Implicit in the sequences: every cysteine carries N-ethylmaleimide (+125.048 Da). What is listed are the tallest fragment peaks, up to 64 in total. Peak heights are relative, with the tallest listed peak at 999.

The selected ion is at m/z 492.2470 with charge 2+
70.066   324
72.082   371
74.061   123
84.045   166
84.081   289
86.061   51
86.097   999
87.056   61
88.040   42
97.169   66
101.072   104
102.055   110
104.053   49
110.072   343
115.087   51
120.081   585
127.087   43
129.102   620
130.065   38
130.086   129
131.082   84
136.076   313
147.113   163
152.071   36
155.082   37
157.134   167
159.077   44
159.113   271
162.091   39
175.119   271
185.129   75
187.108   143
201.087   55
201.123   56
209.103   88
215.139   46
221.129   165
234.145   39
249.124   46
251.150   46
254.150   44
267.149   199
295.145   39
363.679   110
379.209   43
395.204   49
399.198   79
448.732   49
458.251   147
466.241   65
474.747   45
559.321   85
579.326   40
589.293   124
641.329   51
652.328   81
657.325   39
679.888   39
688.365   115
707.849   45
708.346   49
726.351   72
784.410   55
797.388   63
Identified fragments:
  175.119 y1
  458.251 y3
  589.293 y4
  726.351 y5
  363.679 y5^2
  797.388 y6
  399.198 y6^2
  448.732 y7^2
  187.108 b2
  395.204 b4
  159.113 a2
  70.066 imm. P
  72.082 imm. V
  104.053 imm. M
  110.072 imm. H
Potential peptides:
* SVAHMPWR, probability 99%
Chemical formula: C44H66N14O10S
Matched intensity: 29%
Cleavages seen: 6 of 7
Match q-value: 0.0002
From protein: LP05054p (Dmel\CG3702, Q9VQX6)
Precursor neutral mass: 982.479 Da
Order not shown by the fragments: P6-W7

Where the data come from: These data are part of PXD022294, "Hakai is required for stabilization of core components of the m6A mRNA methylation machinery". Material from Drosophila melanogaster was analysed. S2R+ cells depleted by dsRNA over 6 days, MG132 for 6 h before RIPA lysis; SILAC heavy/light lysates mixed 1:1, in-gel trypsin digestion, C18 StageTips; LC-MS/MS on Q Exactive Plus, MaxQuant quantification. The proteins were cleaved with trypsin. Data were collected with HCD fragmentation on Q Exactive Plus.